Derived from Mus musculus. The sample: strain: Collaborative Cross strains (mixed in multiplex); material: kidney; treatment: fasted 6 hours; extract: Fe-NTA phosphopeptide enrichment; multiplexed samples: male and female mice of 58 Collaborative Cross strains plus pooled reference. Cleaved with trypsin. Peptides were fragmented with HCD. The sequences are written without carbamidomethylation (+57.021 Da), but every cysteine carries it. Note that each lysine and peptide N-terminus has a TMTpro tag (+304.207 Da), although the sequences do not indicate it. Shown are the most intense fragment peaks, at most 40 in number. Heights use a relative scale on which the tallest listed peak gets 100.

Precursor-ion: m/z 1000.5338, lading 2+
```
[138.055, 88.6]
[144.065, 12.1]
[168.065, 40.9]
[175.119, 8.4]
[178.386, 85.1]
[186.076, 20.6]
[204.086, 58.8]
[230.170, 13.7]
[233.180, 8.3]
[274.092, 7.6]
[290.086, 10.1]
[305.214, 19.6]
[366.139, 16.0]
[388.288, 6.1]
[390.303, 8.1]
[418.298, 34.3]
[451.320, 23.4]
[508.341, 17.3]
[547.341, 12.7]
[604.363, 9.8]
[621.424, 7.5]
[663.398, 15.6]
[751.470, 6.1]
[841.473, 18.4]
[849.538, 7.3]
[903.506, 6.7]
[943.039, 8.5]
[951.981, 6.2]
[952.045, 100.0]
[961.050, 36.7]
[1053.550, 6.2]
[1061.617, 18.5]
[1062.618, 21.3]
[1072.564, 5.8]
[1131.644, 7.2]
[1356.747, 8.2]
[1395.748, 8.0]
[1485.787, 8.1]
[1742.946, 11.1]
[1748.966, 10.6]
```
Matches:
#1 LEGPAS(+79.97)PDVELGK (firm)
PTMs: phosphorylation on S6; Matched intensity: 25%; Cleavages seen: 8 of 12; Protein's organism: Mus musculus
Peak labels: 305.214: tag ion | 390.303: a1 | 418.298: b1 | 451.320: y1 | 508.341: y2 | 547.341: b2 | 604.363: b3 | 621.424: y3 | 841.473: b6-H3PO4 | 849.538: y5 | 1053.550: b8-H3PO4 | 1061.617: y7 | 1062.618: y7 iso1